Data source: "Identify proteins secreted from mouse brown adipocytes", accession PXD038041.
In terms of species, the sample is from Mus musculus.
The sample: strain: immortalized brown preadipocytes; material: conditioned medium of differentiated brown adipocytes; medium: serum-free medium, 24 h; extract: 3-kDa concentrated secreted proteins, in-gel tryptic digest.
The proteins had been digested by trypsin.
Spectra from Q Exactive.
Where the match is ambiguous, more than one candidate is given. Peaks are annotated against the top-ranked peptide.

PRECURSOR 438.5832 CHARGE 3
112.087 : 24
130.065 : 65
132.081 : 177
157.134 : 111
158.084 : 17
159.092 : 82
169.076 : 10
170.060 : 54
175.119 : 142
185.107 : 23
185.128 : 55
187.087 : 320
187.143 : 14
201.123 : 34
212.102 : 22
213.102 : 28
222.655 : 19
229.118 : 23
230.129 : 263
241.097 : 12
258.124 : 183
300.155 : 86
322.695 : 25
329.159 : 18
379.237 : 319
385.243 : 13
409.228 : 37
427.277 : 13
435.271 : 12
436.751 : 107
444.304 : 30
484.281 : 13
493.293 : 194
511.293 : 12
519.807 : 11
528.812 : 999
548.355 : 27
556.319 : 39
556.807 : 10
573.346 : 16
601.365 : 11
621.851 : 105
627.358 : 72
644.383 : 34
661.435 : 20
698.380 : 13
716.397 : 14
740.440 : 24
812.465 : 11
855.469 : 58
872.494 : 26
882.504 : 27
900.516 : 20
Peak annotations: [(175.119, "y1 +R"), (444.304, "y3 +LR"), (222.655, "y3^2"), (573.346, "y4 +E"), (644.383, "y5 +A"), (322.695, "y5^2"), (379.237, "y6^2 +I"), (872.494, "y7 +D"), (436.751, "y7^2"), (493.293, "y8^2 +L"), (528.812, "y9^2 +A"), (621.851, "y10^2 +W"), (258.124, "b2 +AW"), (329.159, "b3 +A"), (427.277, "y3-NH3"), (556.319, "y4-NH3"), (627.358, "y5-NH3"), (740.440, "y6-NH3"), (855.469, "y7-NH3"), (519.807, "y9-H2O^2"), (230.129, "a2"), (157.134, "AL-CO internal"), (185.128, "AL internal"), (201.123, "LD-CO internal"), (229.118, "LD internal"), (300.155, "ALD internal"), (112.087, "imm. R-NH3"), (159.092, "imm. W")]
Sequence: AWALDIAELRR, probability 0.99
PTMs: none; Calculated monoisotopic mass: 1312.7252 Da; Precursor mass error: +2.0 ppm; Bonds covered: 9 of 10; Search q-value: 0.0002; Taxon: Mus musculus; Observed mass: 1312.728 Da